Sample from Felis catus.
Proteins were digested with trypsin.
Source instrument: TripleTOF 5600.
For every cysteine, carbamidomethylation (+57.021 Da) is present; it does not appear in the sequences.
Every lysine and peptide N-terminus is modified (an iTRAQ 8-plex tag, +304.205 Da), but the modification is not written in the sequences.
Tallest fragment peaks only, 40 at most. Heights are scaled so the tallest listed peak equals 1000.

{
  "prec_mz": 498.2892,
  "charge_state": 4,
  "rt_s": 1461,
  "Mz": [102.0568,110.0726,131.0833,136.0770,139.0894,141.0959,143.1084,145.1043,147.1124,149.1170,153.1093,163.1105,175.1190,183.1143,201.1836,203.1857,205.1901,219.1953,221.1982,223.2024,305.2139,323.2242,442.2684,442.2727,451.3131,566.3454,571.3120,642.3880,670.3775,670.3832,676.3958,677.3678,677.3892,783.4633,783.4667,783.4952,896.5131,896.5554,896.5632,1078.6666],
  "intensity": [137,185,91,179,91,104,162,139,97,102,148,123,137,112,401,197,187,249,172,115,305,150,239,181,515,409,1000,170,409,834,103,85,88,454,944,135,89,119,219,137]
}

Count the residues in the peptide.
Number of residues: 12.

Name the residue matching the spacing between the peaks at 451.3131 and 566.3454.
For a gap of 115.0323, the match is aspartate (D), with residue mass 115.0269.

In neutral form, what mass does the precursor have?
1989.128 Da, the result of (m/z minus 1.00728) times 4.

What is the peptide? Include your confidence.
HEVLLISAEQDK
P(correct): 99%

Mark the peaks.
y1+ (451.31); y2+ (566.35); b1+ (442.27); b2+ (571.31); b3+ (670.38); b4+ (783.47); b5+ (896.56); y3-H2O+ (676.40); y3-NH3+ (677.37); b7-H2O+ (1078.67); a3+ (642.39); imm(H) (110.07); intact tag (305.21)

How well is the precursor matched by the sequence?
With a calculated m/z of 498.2912, the error comes to -4.0 ppm.

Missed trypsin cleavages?
No missed cleavages.

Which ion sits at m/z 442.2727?
mz=442.2727; ion=b1+; description=the first residue (H), charge 1+